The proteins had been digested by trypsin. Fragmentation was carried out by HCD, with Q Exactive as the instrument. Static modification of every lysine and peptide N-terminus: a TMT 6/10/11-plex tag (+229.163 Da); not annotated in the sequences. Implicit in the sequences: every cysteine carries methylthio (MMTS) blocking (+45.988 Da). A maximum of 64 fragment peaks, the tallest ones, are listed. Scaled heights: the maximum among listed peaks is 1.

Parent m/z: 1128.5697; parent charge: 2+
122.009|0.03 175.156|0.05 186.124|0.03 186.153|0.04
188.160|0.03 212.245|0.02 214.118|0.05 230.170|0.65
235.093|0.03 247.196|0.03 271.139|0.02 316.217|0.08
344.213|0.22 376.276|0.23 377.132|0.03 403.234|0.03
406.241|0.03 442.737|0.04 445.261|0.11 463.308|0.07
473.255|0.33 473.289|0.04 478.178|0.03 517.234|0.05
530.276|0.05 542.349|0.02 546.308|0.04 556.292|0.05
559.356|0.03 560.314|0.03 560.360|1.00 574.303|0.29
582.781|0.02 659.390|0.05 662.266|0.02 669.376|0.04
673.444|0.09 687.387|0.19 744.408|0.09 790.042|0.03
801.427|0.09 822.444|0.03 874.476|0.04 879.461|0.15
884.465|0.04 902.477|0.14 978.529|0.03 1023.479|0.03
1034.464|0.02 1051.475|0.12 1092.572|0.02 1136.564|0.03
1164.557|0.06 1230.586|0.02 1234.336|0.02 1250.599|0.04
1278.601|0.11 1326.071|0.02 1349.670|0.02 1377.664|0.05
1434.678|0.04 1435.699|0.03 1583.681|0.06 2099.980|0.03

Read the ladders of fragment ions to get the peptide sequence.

With m/z 1128.5697 and charge 2+, the precursor has a neutral mass of 2255.125 Da.

Reading from the C-terminal end, the y series starts at water plus a proton (19.018):
y1 376.276: +357.258 = K(+229.16)
y2 463.308: +87.032 = S
y3 560.360: +97.052 = P
y4 673.444: +113.084 = L/I
y5 822.444: +149.000 = C(+45.99)
y6 879.461: +57.017 = G
y7 978.529: +99.068 = V
y8 1092.572: +114.043 = N
Beyond the last y ion, up to the whole peptide (MH+): 1163.56 = residues left unassigned

Start at 1.007 (a proton) and follow the b series from the N-terminus:
b1 344.213: +343.206 = N with the terminal +229.16
b2 473.255: +129.042 = E
b3 574.303: +101.048 = T
b4 687.387: +113.084 = L/I
b5 744.408: +57.021 = G
b6 801.427: +57.019 = G
b7 902.477: +101.050 = T
b8 1051.475: +148.998 = C(+45.99)
b9 1164.557: +113.082 = L/I
b10 1278.601: +114.044 = N
b11 1377.664: +99.063 = V
b12 1434.678: +57.014 = G
b13 1583.681: +149.003 = C(+45.99)

matched_peptide = NETLGGTCLNVGCIPSK; calculated_mass = 2255.119 Da. The masses do not tell L from I, so that choice is not read from the ladders.

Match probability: 99%
Identified fragments:
186.124  internal-NV-CO
214.118  internal-NV
230.170  intact tag
271.139  internal-NVG
316.217  a1
344.213  b1
376.276  y1
377.132  internal-CLN
445.261  a2
463.308  y2
473.255  b2
478.178  internal-TCLN
542.349  y3-H2O
546.308  a3
556.292  b3-H2O
560.360  y3
574.303  b3
659.390  a4
669.376  b4-H2O
673.444  y4
687.387  b4
744.408  b5
801.427  b6
822.444  y5
874.476  a7
879.461  y6
884.465  b7-H2O
902.477  b7
978.529  y7
1023.479  a8
1051.475  b8
1092.572  y8
1136.564  a9
1164.557  b9
1250.599  a10
1278.601  b10
1349.670  a11
1377.664  b11
1434.678  b12
1583.681  b13